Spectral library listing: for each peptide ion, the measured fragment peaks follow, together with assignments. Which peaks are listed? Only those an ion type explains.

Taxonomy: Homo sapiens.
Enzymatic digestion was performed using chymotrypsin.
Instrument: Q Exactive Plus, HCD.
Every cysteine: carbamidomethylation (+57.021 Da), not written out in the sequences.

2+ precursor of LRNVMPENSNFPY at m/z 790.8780
120.08: 207 Imm-F
136.08: 85 Imm-Y
182.08: 58 y1
227.10: 30 internal PE
279.13: 999 y2
341.15: 39 internal PEN
426.20: 66 y3
455.31: 29 a4
483.30: 45 b4
521.26: 25 b9 2+
542.22: 46 internal PENSN
614.34: 440 b5
651.82: 76 b11 2+
689.29: 65 internal PENSNF
691.35: 34 b12-H2O 2+
840.44: 56 b7
954.49: 51 b8
967.40: 36 y8
1041.50: 27 b9
1155.55: 185 b10
1274.63: 385 a11
1285.59: 27 b11-NH3
1302.62: 287 b11
1381.68: 30 b12-H2O
Estimated confidence: 0.99

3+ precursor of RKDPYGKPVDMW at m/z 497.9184
104.05: 148 Imm-M
136.08: 999 Imm-Y
159.09: 289 Imm-W
205.10: 432 y1
312.15: 271 internal PVD
330.68: 165 b5 2+
400.23: 397 b3
423.23: 173 b7 2+
521.29: 117 b9 2+
578.81: 139 b10 2+
579.31: 180 b10 2+ M+1
644.33: 136 b11 2+
660.35: 146 b5
845.47: 142 b7
Estimated confidence: 0.99